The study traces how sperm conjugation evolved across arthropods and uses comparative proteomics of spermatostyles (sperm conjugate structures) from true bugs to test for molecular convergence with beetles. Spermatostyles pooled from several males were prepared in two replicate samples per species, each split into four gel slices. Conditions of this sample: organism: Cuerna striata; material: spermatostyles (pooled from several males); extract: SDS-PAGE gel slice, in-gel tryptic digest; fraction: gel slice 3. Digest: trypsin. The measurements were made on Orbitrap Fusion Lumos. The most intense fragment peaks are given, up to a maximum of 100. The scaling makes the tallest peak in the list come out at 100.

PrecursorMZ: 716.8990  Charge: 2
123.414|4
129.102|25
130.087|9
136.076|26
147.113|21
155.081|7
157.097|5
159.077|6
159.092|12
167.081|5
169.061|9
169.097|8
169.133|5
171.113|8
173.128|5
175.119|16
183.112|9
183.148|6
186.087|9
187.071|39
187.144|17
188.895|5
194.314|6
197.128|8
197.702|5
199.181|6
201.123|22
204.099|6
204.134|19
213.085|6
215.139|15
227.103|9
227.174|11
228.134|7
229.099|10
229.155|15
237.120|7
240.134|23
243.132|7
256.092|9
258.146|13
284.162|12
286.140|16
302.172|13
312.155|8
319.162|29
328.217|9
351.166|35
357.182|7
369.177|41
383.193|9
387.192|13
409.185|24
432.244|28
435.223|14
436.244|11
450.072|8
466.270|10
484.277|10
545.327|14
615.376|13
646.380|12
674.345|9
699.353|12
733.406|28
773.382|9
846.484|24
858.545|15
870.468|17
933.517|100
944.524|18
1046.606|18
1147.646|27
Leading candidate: EGVTISLSTLIDGK
Confidence: very strong
Elemental formula: C62H109N15O23; Mass error: +1.0 ppm; Bond coverage: 12 of 13; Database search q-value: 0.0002; Protein: Uncharacterized protein (g.21870, A0A1B6G7T5); Protein positions: 251-264; Measured neutral mass: 1431.783 Da
Fragment matches: y1-H2O+ (129.10), y1-NH3+ (130.09), y1+ (147.11), int. GV (157.10), a2+ (159.08), b2-H2O+ (169.06), int. VT-CO (173.13), int. VT-H2O (183.11), b2+ (187.07), int. TI-CO (187.14), int. TI-H2O (197.13), int. LI-CO (199.18), int. VT (201.12), y2+ (204.13), int. TI (215.14), int. LI (227.17), a3+ (258.15), int. TIS-H2O (284.16), b3+ (286.14), int. TIS (302.17), y3+ (319.16), b4-H2O+ (369.18), b4+ (387.19), y4+ (432.24), y5+ (545.33), y6+ (646.38), y7+ (733.41), y8+ (846.48), b9-H2O+ (870.47), y9+ (933.52), y10+ (1046.61), y11+ (1147.65)